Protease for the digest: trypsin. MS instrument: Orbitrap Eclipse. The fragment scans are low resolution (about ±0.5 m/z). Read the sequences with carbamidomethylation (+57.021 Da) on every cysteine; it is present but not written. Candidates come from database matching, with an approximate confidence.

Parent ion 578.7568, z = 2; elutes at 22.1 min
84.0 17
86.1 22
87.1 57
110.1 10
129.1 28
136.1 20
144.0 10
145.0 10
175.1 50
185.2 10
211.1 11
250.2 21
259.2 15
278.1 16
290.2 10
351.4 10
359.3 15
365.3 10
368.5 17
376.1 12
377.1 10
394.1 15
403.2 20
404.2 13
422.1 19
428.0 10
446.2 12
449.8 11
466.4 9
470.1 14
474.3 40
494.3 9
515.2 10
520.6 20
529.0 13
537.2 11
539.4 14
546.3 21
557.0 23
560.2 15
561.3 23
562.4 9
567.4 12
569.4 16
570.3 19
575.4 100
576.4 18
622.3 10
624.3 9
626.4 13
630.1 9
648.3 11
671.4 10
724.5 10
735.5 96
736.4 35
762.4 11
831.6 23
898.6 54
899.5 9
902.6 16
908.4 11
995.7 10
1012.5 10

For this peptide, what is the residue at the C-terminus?
R (arginine).

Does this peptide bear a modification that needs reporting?
None to report.

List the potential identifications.
#1 GSNYCTALDR (prob. 0.99)

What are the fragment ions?
86.1,imm. L/I
136.1,imm. Y
145.0,b2
175.1,y1
259.2,b3
290.2,y2
368.5,y6++
394.1,a4
403.2,y3
422.1,b4
449.8,y7++
474.3,y4
575.4,y5
576.4,y5 M+1
735.5,y6
736.4,y6 M+1
898.6,y7
899.5,y7 M+1
1012.5,y8

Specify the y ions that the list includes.
y1, y2, y3, y4, y5, y6, y7 and y8.

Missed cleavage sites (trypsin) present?
None.

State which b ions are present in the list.
b2, b3 and b4.

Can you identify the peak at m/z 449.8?
Assignment for m/z 449.8: y7++, i.e. the last 7 residues (YCTALDR), charge 2+.